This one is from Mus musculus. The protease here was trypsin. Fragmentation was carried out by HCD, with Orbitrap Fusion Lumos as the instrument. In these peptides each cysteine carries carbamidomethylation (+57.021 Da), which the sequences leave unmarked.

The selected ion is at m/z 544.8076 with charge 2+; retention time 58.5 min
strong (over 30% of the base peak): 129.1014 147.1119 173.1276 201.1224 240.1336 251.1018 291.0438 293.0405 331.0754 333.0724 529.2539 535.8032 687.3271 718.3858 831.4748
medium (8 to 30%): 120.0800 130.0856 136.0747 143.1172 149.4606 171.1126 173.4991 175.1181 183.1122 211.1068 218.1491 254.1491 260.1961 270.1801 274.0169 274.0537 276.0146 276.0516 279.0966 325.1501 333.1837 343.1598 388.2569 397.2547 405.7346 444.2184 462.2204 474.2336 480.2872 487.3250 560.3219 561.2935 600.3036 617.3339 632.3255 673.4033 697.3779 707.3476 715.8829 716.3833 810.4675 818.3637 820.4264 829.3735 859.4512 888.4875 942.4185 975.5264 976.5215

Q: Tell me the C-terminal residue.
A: R, arginine.

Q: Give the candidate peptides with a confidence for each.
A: LSGITSNIQR
Posterior probability: 99%
Alternatives: none

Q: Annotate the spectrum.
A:
a_2	173.13
y_1	175.12
b_2-18	183.11
b_2	201.12
b_3-18	240.13
p-18^2+	535.80
y_5-17	600.30
y_5	617.33
y_6	718.39
y_7	831.47
y_8	888.49
y_9	975.53